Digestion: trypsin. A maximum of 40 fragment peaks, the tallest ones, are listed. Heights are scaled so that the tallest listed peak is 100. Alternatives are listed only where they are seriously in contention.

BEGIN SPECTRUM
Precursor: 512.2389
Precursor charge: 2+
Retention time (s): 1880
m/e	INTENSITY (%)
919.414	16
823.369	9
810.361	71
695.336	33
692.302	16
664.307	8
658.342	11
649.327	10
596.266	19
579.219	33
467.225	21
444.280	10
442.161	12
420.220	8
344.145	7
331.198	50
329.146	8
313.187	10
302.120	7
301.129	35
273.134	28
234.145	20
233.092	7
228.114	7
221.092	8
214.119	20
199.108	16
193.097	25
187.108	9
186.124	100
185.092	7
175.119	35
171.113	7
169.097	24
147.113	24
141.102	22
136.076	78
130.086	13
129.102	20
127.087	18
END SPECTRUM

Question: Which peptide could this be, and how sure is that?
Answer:
- NVDVEYER, high, 99%

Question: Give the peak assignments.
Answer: 186.124 [a2], 136.076 [immonium Y], 810.361 [y6], 175.119 [y1], 695.336 [y5], 467.225 [y3], 214.119 [b2], 596.266 [y4], 329.146 [b3], 344.145 [int(DVE)]
Probably mixed in: HYYDIPSK (2+, m/z 511.75): 147.113 [y1], 234.145 [y2], 301.129 [b2], 331.198 [y3], 444.280 [y4], 579.219 [b4], 692.302 [b5]